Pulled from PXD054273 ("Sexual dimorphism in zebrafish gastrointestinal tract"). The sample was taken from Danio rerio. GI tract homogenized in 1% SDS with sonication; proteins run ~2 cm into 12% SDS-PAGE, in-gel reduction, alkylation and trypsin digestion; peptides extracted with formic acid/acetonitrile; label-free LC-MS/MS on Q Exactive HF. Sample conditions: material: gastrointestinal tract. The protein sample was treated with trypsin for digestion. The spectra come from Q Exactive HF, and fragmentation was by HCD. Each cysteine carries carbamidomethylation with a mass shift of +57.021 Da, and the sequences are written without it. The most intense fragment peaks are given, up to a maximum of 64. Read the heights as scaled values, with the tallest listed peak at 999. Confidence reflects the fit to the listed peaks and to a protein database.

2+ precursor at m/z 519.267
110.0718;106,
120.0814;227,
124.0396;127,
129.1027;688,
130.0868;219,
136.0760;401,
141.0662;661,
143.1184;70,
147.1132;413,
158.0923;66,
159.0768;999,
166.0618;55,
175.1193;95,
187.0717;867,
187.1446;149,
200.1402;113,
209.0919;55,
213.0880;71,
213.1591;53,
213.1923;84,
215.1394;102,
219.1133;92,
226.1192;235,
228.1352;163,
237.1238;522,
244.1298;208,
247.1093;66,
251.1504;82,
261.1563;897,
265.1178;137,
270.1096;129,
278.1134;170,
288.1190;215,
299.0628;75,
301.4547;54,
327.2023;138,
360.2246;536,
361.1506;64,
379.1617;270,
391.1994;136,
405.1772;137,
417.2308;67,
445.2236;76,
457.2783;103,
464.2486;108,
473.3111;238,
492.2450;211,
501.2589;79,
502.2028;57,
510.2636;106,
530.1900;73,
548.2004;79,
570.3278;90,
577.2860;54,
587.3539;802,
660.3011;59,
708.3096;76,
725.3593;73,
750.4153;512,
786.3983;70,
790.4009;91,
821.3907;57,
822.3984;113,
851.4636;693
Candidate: GETYNIVNK
How sure: 99%
Mods: none | Formula: C45H72N12O16 | Calculated mass: 1036.5189 Da | Share of listed intensity explained: 74% | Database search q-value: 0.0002 | Protein's organism: Danio rerio | Measured neutral mass: 1036.519 Da | Stretches of unproven order: G1-E2
Assigned peaks: {"y1 +K": 147.1132, "y2 +N": 261.1563, "y3 +V": 360.2246, "y4 +I": 473.3111, "y5 +N": 587.3539, "y6 +Y": 750.4153, "y7 +T": 851.4636, "b2 +GE": 187.0717, "b3 +T": 288.1190, "y1-H2O": 129.1027, "y1-NH3": 130.0868, "y2-NH3": 244.1298, "y5-NH3": 570.3278, "y7-H2O++": 417.2308, "b3-H2O": 270.1096, "b5-NH3": 548.2004, "b6-H2O": 660.3011, "a2": 159.0768, "prec-H2O++": 510.2636, "int(NI-CO)": 200.1402, "int(IV)": 213.1591, "int(NI)": 228.1352, "int(TY-CO)": 237.1238, "int(TY-H2O)": 247.1093, "int(TY)": 265.1178, "int(YN)": 278.1134, "int(NIV)": 327.2023, "int(TYN-H2O)": 361.1506, "int(TYN)": 379.1617, "int(YNI)": 391.1994, "int(TYNI)": 492.2450, "immonium Y": 136.0760}